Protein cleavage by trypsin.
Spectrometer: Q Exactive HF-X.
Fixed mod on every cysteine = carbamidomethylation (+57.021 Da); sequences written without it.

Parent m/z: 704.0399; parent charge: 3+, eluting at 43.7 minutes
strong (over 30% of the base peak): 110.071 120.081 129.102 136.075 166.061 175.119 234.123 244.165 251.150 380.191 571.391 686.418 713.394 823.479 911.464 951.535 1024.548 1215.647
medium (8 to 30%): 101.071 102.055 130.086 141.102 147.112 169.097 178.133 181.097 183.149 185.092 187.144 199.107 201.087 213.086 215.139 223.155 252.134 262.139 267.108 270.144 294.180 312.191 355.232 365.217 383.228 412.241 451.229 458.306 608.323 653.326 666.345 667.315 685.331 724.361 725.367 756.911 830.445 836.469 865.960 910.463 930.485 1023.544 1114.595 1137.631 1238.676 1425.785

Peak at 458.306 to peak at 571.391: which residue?
The spacing of 113.085 matches leucine or isoleucine (L/I), whose residue mass is 113.084.

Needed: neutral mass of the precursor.
2109.098 Da; that is (m/z − 1.00728) times 3.

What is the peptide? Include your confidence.
LHEAFSPITYQHDLALVR [firm]

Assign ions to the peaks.
101.071 -> imm. Q | 102.055 -> imm. E | 110.071 -> imm. H | 120.081 -> imm. F | 136.075 -> imm. Y | 175.119 -> y1 | 185.092 -> internal SP | 187.144 -> internal IT-CO | 201.087 -> internal EA | 215.139 -> internal IT | 223.155 -> a2 | 251.150 -> b2 | 267.108 -> internal HE | 294.180 -> internal PIT-H2O | 312.191 -> internal PIT | 380.191 -> b3 | 412.241 -> y7^2 | 451.229 -> b4 | 458.306 -> y4 | 571.391 -> y5 | 608.323 -> y10^2 | 666.345 -> y17^3 | 667.315 -> b6-H2O | 685.331 -> b6 | 686.418 -> y6 | 713.394 -> y12^2 | 756.911 -> y13^2 | 823.479 -> y7 | 830.445 -> y14^2 | 865.960 -> y15^2 | 910.463 -> b16-NH3^2 | 930.485 -> y16^2 | 951.535 -> y8 | 1114.595 -> y9 | 1215.647 -> y10 | 1425.785 -> y12